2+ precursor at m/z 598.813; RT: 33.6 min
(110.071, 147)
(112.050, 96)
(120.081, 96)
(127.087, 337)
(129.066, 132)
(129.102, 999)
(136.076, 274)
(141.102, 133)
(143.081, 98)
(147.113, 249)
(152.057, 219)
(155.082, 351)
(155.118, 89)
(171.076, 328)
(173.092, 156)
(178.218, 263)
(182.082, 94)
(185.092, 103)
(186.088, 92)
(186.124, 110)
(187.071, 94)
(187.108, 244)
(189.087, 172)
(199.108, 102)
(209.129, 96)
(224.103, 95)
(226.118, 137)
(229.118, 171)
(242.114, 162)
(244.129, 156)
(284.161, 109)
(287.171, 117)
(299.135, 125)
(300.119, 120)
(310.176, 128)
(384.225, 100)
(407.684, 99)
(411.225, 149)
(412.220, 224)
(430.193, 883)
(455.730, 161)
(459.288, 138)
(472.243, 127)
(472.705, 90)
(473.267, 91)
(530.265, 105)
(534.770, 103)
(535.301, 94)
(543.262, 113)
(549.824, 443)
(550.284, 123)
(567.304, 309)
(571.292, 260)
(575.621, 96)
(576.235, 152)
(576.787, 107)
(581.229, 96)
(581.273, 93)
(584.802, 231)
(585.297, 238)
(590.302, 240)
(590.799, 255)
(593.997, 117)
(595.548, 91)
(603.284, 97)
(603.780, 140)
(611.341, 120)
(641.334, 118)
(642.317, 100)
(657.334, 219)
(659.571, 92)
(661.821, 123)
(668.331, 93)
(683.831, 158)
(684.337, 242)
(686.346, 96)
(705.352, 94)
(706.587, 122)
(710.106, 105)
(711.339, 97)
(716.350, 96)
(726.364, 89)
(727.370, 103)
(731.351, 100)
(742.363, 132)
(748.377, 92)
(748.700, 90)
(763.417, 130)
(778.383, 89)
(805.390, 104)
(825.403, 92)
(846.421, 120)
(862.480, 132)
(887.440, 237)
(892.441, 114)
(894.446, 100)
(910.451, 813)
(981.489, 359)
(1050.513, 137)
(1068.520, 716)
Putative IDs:
  KSAPSDSLTYK (confidence 0.99)
Share of listed intensity explained: 32% | Protein: Rab3 GTPase-activating protein catalytic subunit (RAB3GAP1, Q15042) | Position in protein: 449-459 | Organism: Homo sapiens | Measured neutral mass: 1195.611 Da | Order not shown by the fragments: S7-L8
What each peak is: {"147.113": "y1", "310.176": "y2", "411.225": "y3", "611.341": "y5", "726.364": "y6", "910.451": "y8", "455.730": "y8++", "981.489": "y9", "1068.520": "y10", "534.770": "y10++", "287.171": "b3", "384.225": "b4", "887.440": "b9", "1050.513": "b10", "129.102": "y1-H2O", "892.441": "y8-H2O", "199.108": "b2-NH3", "590.302": "parent-NH3++", "300.119": "int. PSD", "136.076": "imm Y", "590.799": "parent-NH3++ 13C"}

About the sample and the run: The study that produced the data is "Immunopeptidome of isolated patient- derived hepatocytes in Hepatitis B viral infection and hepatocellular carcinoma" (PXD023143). The sample comes from Homo sapiens. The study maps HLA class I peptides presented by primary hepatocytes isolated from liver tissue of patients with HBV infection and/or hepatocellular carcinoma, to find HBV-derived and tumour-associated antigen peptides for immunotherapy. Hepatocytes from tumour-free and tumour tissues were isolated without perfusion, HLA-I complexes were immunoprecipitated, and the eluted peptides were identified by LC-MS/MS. Experimental condition: extract: HLA-I bound peptides (immunoprecipitation). Keep in mind that nobody digested this sample with a protease before measuring it. Data were collected with HCD fragmentation on Orbitrap Fusion Lumos.